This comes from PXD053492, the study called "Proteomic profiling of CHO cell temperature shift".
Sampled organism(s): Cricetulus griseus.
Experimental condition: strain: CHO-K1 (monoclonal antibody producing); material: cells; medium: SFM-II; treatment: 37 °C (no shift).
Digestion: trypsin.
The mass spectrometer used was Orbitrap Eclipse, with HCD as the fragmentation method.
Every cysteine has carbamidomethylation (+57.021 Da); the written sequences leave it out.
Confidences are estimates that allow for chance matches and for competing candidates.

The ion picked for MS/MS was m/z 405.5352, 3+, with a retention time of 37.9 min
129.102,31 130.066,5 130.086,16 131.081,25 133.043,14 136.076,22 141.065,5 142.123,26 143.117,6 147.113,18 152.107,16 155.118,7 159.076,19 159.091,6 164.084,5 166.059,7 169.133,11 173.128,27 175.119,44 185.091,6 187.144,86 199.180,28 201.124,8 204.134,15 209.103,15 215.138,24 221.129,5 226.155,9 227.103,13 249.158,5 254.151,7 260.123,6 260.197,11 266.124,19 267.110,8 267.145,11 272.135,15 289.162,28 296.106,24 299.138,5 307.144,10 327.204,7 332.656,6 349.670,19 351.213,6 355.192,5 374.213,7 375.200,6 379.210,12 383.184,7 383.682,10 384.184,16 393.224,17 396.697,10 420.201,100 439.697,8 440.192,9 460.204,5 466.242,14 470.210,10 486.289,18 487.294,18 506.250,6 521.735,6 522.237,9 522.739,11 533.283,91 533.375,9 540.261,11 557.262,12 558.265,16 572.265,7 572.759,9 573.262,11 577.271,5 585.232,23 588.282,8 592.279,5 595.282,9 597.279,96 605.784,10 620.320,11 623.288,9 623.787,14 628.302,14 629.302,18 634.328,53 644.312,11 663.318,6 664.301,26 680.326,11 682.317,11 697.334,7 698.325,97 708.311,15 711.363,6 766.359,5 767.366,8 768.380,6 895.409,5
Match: AGHLSESLMNR
Estimated confidence: confident
Mods: none
Elemental formula: C49H83N17O17S
Calculated mass: 1213.5874 Da
Mass error: -2.9 ppm
Explained intensity: 25%
Backbone bonds with an ion: 8 of 10
Source protein: FAST kinase domain-containing protein 4 (Tbrg4, G3HMC7)
Location: 229-239
Measured neutral mass: 1213.584 Da
Stretches of unproven order: A1-H3
Peak identities: 420.201 is y3, 533.283 is y4, 175.119 is y1, 289.162 is y2, 664.301 is b7-H2O, 266.124 is b3, 272.135 is y2-NH3, 466.242 is b5, 379.210 is b4, 620.320 is y5, 267.145 is y4 2+, 682.317 is b7, 595.282 is b6, 351.213 is a4, 332.656 is b7-H2O 2+, 577.271 is b6-H2O